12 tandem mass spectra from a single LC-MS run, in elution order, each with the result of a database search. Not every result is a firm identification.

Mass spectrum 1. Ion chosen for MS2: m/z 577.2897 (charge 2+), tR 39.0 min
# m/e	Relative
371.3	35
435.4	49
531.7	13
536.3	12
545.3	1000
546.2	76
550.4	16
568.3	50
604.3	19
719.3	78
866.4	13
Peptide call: [+229.1629]-SASEDM[+15.9949]IR (confidence 0.85)
Mods: a TMT 6/10/11-plex tag on the N-terminus and oxidation on M6
Monoisotopic mass: 1152.5648 Da
Protein match: Nucleolin S homeolog (PAPYR_8034, A0ABQ8UBH7)
Neutral mass: 1152.565 Da
Ions assigned:
b2-NH3: 371.3
y3: 435.4
p-H2O(2+): 568.3
b4: 604.3
b5: 719.3
b6: 866.4

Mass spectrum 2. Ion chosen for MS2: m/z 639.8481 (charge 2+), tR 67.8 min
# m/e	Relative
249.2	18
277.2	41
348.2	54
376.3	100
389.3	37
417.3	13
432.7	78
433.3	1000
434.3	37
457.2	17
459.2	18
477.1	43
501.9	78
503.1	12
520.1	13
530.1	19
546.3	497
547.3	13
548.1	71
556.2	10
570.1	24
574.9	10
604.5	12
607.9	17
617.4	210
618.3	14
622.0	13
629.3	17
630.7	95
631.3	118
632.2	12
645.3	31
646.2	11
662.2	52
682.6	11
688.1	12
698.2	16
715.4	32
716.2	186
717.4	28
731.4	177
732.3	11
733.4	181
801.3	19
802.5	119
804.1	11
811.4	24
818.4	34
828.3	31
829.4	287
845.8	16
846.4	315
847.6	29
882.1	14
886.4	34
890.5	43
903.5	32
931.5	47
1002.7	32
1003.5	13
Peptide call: FEAEANAIGK[+229.1629] (confidence 0.99)
Mods: a TMT 6/10/11-plex tag on K10
Monoisotopic mass: 1277.6819 Da
Neutral mass: 1277.682 Da
Ions assigned:
b2: 277.2
b3: 348.2
y1: 376.3
y2: 433.3
y2 iso1: 434.3
b4: 477.1
y8(2+): 501.9
y3: 546.3
y3 iso1: 547.3
b5: 548.1
y4: 617.4
y4 iso1: 618.3
p-H2O(2+): 630.7
b6-NH3: 645.3
b6-NH3 iso1: 646.2
b6: 662.2
b7-H2O: 715.4
b7-NH3: 716.2
b7-NH3 iso1: 717.4
y5: 731.4
y5 iso1: 732.3
b7: 733.4
y6: 802.5
a8: 818.4
b8-H2O: 828.3
b8-NH3: 829.4
b8: 846.4
b9-NH3: 886.4
b9: 903.5
y7: 931.5
y8: 1002.7
y8 iso1: 1003.5

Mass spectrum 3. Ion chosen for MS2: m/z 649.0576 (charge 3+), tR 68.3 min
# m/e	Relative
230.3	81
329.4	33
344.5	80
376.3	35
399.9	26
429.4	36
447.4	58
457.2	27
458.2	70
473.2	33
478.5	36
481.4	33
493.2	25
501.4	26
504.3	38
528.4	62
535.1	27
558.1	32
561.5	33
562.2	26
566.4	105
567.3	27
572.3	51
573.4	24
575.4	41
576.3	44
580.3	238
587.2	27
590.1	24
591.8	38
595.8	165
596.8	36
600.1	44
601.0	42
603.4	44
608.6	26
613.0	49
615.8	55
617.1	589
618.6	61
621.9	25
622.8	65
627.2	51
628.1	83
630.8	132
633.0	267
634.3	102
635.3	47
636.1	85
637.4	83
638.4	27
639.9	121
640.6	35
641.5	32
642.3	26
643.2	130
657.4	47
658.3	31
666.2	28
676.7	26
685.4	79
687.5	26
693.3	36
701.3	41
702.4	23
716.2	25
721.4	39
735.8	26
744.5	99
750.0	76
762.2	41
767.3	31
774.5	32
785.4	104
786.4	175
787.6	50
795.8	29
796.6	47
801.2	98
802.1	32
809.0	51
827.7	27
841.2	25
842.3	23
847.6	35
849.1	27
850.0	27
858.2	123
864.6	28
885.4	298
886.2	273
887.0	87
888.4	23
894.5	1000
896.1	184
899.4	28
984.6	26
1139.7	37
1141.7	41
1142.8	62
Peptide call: [+229.1629]-VENQ[+0.9840]TK[+229.1629]PIEAK[+229.1629] (confidence 0.55); [+229.1629]-VEN[+0.9840]QTK[+229.1629]PIEAK[+229.1629] (confidence 0.45)
Localization is not certain.
Protein match: 3-ketodihydrosphingosine reductase (PAPYR_7502, A0ABQ8UCV7)
Neutral mass: 1944.151 Da
Ions assigned (first sequence):
b1: 329.4
y1: 376.3
y2: 447.4
b2: 458.2
y3: 576.3
b6(2+): 580.3
p-H2O(3+): 643.2
b4: 701.3
b4 iso1: 702.4
y9(2+): 744.5
b10(2+): 785.4
y5: 786.4
y5 iso1: 787.6

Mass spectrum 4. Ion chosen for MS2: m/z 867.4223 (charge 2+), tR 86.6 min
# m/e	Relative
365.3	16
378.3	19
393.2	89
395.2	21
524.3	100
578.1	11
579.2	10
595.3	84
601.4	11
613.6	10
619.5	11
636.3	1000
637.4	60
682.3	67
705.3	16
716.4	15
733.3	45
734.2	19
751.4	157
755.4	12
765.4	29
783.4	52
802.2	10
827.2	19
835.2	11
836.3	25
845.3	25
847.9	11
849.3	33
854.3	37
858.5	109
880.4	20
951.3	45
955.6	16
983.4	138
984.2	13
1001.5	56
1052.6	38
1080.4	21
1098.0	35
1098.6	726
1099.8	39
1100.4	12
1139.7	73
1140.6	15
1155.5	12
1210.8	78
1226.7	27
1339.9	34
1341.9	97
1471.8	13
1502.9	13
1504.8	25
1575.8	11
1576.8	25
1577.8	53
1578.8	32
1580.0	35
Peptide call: [+229.1629]-YMASTAEN[+0.9840]GALYGR (confidence 0.98)
Mods: a TMT 6/10/11-plex tag on the N-terminus and deamidation on N8
Monoisotopic mass: 1732.8293 Da
Protein match: Profilin (PAPYR_7063, A0ABQ8UHU8)
Neutral mass: 1732.830 Da
Ions assigned:
b1: 393.2
y3: 395.2
b2: 524.3
b3: 595.3
y6: 636.3
y6 iso1: 637.4
b4: 682.3
y7-H2O: 733.3
y7-H2O iso1: 734.2
y7: 751.4
b5-H2O: 765.4
b5: 783.4
b6-H2O: 836.3
b6: 854.3
p-H2O(2+): 858.5
y9: 951.3
b7: 983.4
y10: 1052.6
b8-H2O: 1080.4
b8: 1098.6
b8 iso1: 1099.8
y11: 1139.7
y11 iso1: 1140.6
y12: 1210.8
b10: 1226.7
b11: 1339.9
y13: 1341.9

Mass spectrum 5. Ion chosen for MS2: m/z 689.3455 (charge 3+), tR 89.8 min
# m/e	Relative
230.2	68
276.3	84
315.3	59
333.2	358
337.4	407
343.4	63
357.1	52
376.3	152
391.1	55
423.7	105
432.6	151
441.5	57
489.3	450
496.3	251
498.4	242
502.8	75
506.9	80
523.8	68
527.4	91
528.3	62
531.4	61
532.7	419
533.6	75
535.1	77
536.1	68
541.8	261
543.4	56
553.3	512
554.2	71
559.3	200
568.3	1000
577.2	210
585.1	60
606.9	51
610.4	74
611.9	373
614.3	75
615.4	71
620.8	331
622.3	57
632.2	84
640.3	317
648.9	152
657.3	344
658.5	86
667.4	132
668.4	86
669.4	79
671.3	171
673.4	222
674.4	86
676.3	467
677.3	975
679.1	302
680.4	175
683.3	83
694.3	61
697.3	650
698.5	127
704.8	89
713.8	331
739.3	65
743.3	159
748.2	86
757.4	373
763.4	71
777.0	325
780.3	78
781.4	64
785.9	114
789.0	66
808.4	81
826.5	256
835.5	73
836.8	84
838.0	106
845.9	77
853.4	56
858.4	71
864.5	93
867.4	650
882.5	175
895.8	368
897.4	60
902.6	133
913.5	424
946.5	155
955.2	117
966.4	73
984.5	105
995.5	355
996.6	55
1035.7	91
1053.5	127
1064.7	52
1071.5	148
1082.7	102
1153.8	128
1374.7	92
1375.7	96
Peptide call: [+229.1629]-TLSYSTLSASQ[+0.9840]GSGYGTR (confidence 0.99)
Mods: a TMT 6/10/11-plex tag on the N-terminus and deamidation on Q11
Monoisotopic mass: 2065.0167 Da
Protein match: CRE-TAG-53 protein (PAPYR_2922, A0ABQ8UND7)
Neutral mass: 2065.015 Da
Ions assigned:
y2: 276.3
y3: 333.2
y4: 496.3
y11-H2O(2+): 527.4
b3: 531.4
y5: 553.3
y5 iso1: 554.2
b9-H2O(2+): 568.3
b9(2+): 577.2
b10-H2O(2+): 611.9
b10(2+): 620.8
y6-H2O: 622.3
y6: 640.3
b4-H2O or b11-H2O(2+): 676.3
y7-NH3: 680.4
b4: 694.3
y7: 697.3
b12(2+): 713.8
b13(2+): 757.4
b5-H2O: 763.4
b14-H2O(2+): 777.0
b14(2+): 785.9
y8-H2O: 808.4
y8: 826.5
b15-H2O(2+): 858.4
b6-H2O: 864.5
b15(2+): 867.4
b6: 882.5
b16(2+): 895.8
y9: 913.5
b17(2+): 946.5
y10-H2O: 966.4
y10: 984.5
b7: 995.5
b7 iso1: 996.6
y11: 1071.5
b8: 1082.7
b9: 1153.8

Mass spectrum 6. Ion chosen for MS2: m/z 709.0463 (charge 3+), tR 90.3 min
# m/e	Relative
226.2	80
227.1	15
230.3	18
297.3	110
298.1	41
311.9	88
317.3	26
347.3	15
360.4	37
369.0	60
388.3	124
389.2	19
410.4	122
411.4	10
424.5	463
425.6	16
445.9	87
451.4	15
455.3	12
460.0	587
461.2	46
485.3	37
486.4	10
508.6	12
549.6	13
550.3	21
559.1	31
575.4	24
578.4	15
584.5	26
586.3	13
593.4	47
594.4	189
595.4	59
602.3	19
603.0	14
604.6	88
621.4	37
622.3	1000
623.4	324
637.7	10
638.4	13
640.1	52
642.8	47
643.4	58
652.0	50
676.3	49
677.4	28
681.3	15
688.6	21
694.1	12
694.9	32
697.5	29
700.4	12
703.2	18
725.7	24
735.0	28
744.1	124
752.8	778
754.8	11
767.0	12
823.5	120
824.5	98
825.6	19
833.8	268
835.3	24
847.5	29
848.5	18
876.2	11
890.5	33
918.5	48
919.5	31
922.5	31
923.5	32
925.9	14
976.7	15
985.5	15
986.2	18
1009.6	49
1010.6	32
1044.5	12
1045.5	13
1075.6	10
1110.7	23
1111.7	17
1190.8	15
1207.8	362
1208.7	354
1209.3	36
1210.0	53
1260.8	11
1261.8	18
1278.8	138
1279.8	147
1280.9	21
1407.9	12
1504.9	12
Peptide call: [+229.1629]-SAPHPQAPTSVFTDIATR (confidence 0.99)
Mods: a TMT 6/10/11-plex tag on the N-terminus
Monoisotopic mass: 2124.1167 Da
Protein match: Ribosome production factor 1 (PAPYR_6219, A0ABQ8UI52)
Neutral mass: 2124.117 Da
Ions assigned:
b4(2+): 311.9
b1: 317.3
b2: 388.3
b2 iso1: 389.2
b6(2+): 424.5
b7(2+) or y4: 460.0
b3: 485.3
b3 iso1: 486.4
b9(2+): 559.1
y5: 575.4
b10-H2O(2+): 593.4
a4: 594.4
y11(2+): 604.6
b4: 622.3
b4 iso1: 623.4
y12(2+): 640.1
b11(2+): 652.0
y6: 676.3
y6 iso1: 677.4
y13-H2O(2+): 694.9
b12(2+): 725.7
y14(2+): 752.8
y7: 823.5
b14(2+): 833.8
b6: 847.5
b6 iso1: 848.5
b7: 918.5
b7 iso1: 919.5
y8: 922.5
y9: 1009.6
y9 iso1: 1010.6
y10: 1110.7
y10 iso1: 1111.7
y11: 1207.8
y12: 1278.8

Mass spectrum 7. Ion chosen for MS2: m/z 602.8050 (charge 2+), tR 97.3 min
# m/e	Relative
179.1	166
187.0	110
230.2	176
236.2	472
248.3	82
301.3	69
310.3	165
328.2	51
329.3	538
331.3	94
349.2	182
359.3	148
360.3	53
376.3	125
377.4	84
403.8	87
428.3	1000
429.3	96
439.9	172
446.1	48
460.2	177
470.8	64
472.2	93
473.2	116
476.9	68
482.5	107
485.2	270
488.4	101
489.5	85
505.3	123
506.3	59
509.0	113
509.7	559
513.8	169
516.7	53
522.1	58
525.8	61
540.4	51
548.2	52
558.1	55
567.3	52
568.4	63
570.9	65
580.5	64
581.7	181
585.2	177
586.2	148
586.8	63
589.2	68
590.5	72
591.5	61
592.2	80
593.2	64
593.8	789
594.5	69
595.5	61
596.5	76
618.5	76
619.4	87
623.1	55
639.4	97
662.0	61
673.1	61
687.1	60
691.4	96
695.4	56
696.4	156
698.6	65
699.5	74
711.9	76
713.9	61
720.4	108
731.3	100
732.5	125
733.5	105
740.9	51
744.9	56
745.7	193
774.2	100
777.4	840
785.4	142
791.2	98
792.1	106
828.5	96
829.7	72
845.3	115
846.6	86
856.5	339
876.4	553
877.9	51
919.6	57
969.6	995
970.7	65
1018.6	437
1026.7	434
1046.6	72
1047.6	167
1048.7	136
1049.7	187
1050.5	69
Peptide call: [+229.1629]-VVGPNC[+57.0215]LGC[+57.0215] (confidence 0.99)
Mods: a TMT 6/10/11-plex tag on the N-terminus, carbamidomethylation on C6 and carbamidomethylation on C9
Monoisotopic mass: 1203.5943 Da
Protein match: Acetyl-CoA synthetase (PAPYR_1269, A0ABQ8UX06)
Neutral mass: 1203.595 Da
Ions assigned:
y1: 179.1
y2: 236.2
a1: 301.3
b1: 329.3
y3-H2O: 331.3
y3: 349.2
b2: 428.3
b2 iso1: 429.3
b3: 485.2
p-H2O(2+): 593.8
b5: 696.4
y6: 720.4
y7: 777.4
a6: 828.5
b6: 856.5
y8: 876.4
b7: 969.6
b7 iso1: 970.7
b8: 1026.7

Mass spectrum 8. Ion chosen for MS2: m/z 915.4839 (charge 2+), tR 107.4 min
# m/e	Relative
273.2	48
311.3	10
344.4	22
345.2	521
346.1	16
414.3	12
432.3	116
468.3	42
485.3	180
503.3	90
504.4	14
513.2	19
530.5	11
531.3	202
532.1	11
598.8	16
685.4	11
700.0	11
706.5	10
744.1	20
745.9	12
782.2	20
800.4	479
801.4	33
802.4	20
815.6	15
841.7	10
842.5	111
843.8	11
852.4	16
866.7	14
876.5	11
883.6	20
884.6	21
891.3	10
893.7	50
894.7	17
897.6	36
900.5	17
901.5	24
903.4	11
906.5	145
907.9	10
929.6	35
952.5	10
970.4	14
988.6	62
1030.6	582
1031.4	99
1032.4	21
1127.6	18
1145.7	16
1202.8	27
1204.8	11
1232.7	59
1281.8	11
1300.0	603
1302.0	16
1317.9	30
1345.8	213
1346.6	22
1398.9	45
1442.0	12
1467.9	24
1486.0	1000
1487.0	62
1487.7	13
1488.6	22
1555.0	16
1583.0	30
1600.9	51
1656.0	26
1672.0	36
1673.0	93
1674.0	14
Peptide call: [+229.1629]-N[+0.9840]SVPGDTSPFIPGGVR (confidence 0.98)
Mods: a TMT 6/10/11-plex tag on the N-terminus and deamidation on N1
Monoisotopic mass: 1828.9522 Da
Protein match: Serine hydroxymethyltransferase (PAPYR_1430, M4QUY1)
Neutral mass: 1828.953 Da
Ions assigned:
b1: 345.2
b2: 432.3
y5-NH3: 468.3
y5: 485.3
a3: 503.3
b3: 531.3
b3 iso1: 532.1
b6: 800.4
b6 iso1: 801.4
y8: 842.5
b7-NH3: 884.6
b7: 901.5
p-H2O(2+): 906.5
y9: 929.6
b8: 988.6
y10: 1030.6
y12: 1202.8
b10: 1232.7
y13: 1300.0
a11: 1317.9
b11: 1345.8
b11 iso1: 1346.6
y14: 1398.9
y15-H2O: 1467.9
y15: 1486.0
y15 iso1: 1487.0
b15: 1656.0

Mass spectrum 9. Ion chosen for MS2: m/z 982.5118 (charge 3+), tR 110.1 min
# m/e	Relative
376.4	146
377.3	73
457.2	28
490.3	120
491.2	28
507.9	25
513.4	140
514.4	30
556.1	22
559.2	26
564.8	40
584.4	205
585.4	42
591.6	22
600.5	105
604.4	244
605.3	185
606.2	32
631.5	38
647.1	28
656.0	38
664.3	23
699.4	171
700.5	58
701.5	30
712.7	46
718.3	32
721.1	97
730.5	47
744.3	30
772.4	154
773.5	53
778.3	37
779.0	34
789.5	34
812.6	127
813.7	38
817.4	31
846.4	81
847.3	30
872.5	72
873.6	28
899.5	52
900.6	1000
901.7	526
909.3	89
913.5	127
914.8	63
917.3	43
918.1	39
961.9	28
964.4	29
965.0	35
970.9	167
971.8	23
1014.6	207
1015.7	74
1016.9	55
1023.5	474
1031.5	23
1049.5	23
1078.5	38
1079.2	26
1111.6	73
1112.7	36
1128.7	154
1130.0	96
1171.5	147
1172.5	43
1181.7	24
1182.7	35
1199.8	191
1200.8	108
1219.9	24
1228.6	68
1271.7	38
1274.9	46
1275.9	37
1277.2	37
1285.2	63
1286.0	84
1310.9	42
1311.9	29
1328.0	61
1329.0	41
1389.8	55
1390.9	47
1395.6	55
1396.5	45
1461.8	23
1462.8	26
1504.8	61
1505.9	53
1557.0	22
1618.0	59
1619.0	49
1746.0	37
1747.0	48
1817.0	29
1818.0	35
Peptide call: [+229.1629]-FINPAQPN[+0.9840]YDDLQANTTLDAHK[+229.1629] (confidence 0.45); [+229.1629]-FINPAQPNYDDLQANTTLDAHK[+229.1629] with an M+1 precursor (confidence 0.20); [+229.1629]-FINPAQPNYDDLQ[+0.9840]ANTTLDAHK[+229.1629] (confidence 0.15); [+229.1629]-FINPAQPNYDDLQAN[+0.9840]TTLDAHK[+229.1629] (confidence 0.05)
A deamidated peptide is hard to tell from a heavier isotope of the unmodified one.
Protein match: Eukaryotic translation initiation factor 3 subunit L (PAPYR_6321, A0ABQ8UFM6)
Neutral mass: 2944.514 Da
Ions assigned (first sequence):
y1: 376.4
b2: 490.3
b2 iso1: 491.2
y7(2+): 507.9
y2: 513.4
y2 iso1: 514.4
y3: 584.4
y3 iso1: 585.4
y9(2+): 600.5
b3: 604.4
y4: 699.4
y4 iso1: 700.5
y11(2+): 721.1
b5: 772.4
b5 iso1: 773.5
y5: 812.6
y5 iso1: 813.7
b6 or b14-H2O(2+): 900.6
b14(2+) or y14-NH3(2+): 909.3
y6: 913.5
y7: 1014.6
y7 iso1: 1015.7
y16(2+): 1023.5
y8-NH3: 1111.6
y8: 1128.7
y19(2+): 1171.5
y9: 1199.8
y9 iso1: 1200.8
y20(2+): 1228.6
y21(2+): 1285.2
b21(2+): 1286.0
b13: 1747.0

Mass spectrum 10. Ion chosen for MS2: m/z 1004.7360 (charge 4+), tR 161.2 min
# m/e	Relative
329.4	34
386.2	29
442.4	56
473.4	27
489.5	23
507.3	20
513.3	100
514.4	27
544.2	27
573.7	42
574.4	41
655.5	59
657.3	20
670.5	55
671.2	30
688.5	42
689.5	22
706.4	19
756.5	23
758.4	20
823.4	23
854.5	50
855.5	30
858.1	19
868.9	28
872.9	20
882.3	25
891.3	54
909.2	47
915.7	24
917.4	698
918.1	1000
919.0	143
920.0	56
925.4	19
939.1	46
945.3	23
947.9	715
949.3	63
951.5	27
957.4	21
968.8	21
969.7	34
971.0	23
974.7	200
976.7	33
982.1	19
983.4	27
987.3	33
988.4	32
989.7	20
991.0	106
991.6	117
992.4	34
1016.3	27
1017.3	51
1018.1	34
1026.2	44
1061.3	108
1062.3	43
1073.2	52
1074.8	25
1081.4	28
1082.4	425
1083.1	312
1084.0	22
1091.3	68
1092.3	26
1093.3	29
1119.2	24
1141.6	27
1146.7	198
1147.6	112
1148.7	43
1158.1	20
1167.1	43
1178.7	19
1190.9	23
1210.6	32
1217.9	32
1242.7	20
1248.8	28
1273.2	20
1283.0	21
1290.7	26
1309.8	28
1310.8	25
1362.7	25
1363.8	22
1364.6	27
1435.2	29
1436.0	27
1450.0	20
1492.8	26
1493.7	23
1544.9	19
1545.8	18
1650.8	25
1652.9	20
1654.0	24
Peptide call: [+229.1629]-VIAPMLDSC[+57.0215]FEC[+57.0215]QLSSLPPQTTYPMC[+57.0215]TIASNPR with an M+2 precursor (confidence 0.95)
Mods: a TMT 6/10/11-plex tag on the N-terminus, carbamidomethylation on C9, carbamidomethylation on C12 and carbamidomethylation on C26
Monoisotopic mass: 4012.9068 Da
Protein match: NEDD8-activating enzyme E1 catalytic subunit (PAPYR_10570, A0ABQ8U9H5)
Neutral mass: 4014.915 Da (M+2 peak)
Ions assigned:
y3: 386.2
b2: 442.4
y4: 473.4
b3: 513.3
b3 iso1: 514.4
y5: 544.2
y6: 657.3
y7: 758.4
b6: 854.5
b6 iso1: 855.5
y16(2+): 917.4
b14(2+): 947.9
b7: 969.7
b15(2+): 991.0
y19(2+): 1061.3
b17-H2O(2+): 1082.4
y10: 1146.7
y10 iso1: 1147.6
b11: 1492.8
b12: 1652.9
b12 iso1: 1654.0

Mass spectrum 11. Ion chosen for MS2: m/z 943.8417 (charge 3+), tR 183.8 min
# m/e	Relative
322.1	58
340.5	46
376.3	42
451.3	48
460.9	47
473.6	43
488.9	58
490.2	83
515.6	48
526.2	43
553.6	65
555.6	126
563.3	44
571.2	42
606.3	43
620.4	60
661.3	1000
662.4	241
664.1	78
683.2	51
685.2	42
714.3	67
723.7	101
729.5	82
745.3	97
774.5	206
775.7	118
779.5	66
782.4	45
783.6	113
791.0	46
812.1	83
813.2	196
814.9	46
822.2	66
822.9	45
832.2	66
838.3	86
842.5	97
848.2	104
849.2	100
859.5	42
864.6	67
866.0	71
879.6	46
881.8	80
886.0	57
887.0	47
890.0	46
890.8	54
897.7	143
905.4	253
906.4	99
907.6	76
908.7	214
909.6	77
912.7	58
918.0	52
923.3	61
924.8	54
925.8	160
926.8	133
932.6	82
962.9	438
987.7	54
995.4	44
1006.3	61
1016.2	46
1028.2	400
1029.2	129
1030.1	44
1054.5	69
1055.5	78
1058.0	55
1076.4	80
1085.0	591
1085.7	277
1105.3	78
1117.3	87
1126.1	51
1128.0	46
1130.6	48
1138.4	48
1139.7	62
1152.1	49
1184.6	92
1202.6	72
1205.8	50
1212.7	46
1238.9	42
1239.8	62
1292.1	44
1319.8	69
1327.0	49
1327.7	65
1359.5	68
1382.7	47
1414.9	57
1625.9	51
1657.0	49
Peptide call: [+229.1629]-LM[+15.9949]SSMLSMLSGQIADIMLPSTK[+229.1629] with an M+1 precursor (confidence 0.45); [+229.1629]-LMSSM[+15.9949]LSMLSGQIADIMLPSTK[+229.1629] with an M+1 precursor (confidence 0.30); [+229.1629]-LMSSMLSM[+15.9949]LSGQIADIMLPSTK[+229.1629] with an M+1 precursor (confidence 0.20)
Localization is not certain.
Protein match: E3 ubiquitin-protein ligase HERC2 (PAPYR_6903, A0ABQ8UH86)
Neutral mass: 2828.503 Da (M+1 peak)
Ions assigned (first sequence):
y1: 376.3
b2: 490.2
y4: 661.3
y4 iso1: 662.4
y11(2+): 723.7
y5: 774.5
b13(2+): 813.2
b14(2+): 848.2
y6: 905.4
y6 iso1: 906.4
y15-H2O(2+) or b6: 908.7
b16(2+): 962.9
b7: 995.4
b17(2+): 1028.2
b18(2+): 1085.0

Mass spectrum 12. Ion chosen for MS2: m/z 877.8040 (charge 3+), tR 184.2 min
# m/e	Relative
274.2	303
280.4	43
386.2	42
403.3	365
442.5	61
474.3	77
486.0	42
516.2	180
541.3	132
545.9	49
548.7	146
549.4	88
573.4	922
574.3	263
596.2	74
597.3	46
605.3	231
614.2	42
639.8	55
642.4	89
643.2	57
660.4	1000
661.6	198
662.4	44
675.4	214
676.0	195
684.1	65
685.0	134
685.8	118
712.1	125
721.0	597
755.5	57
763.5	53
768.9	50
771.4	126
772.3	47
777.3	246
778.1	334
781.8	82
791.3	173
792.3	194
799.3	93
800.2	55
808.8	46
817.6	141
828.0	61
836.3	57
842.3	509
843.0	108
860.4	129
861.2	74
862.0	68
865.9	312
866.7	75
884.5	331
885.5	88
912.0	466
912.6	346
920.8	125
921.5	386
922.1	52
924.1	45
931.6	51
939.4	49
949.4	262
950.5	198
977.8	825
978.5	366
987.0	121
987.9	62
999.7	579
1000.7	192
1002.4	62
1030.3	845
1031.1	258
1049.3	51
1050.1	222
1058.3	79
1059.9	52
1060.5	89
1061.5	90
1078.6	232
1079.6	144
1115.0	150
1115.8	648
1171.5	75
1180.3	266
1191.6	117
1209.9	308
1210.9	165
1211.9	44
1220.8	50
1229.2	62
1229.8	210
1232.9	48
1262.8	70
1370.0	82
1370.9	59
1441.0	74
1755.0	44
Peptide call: [+229.1629]-VIVTEIDPIC[+57.0215]ALQ[+0.9840]ASMSGLEVR (confidence 0.98)
Mods: a TMT 6/10/11-plex tag on the N-terminus, carbamidomethylation on C10 and deamidation on Q13
Monoisotopic mass: 2630.3862 Da
Protein match: Adenosylhomocysteinase (PAPYR_7721, A0ABQ8UEP3)
Neutral mass: 2630.390 Da
Ions assigned:
y2: 274.2
y3: 403.3
b2: 442.5
y4: 516.2
b3: 541.3
y5: 573.4
y5 iso1: 574.3
b4 or y6-H2O: 642.4
y6: 660.4
y6 iso1: 661.6
y13(2+) or b11-H2O(2+): 712.1
b11(2+): 721.0
b5: 771.4
b5 iso1: 772.3
b12(2+): 777.3
b13(2+): 842.3
b6: 884.5
b6 iso1: 885.5
b15-H2O(2+): 912.0
b15(2+): 921.5
y9: 949.4
y9 iso1: 950.5
b16-H2O(2+): 977.8
b7: 999.7
b7 iso1: 1000.7
b17(2+): 1030.3
y10-H2O: 1060.5
y10-NH3: 1061.5
y10: 1078.6
y10 iso1: 1079.6
b19(2+): 1115.0
y11: 1191.6
b9: 1209.9
b9 iso1: 1210.9
b21(2+): 1229.2
y12: 1262.8
b11: 1441.0

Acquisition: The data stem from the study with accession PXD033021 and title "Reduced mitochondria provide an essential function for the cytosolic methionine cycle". The sample derives from Paratrimastix pyriformis. Sample conditions: material: cells; tmt channels: differential centrifugation subcellular fractions (LOPIT). The digest was prepared with trypsin. Recorded with CID fragmentation (instrument: Orbitrap Fusion). Fragment m/z values are accurate only to about 0.5.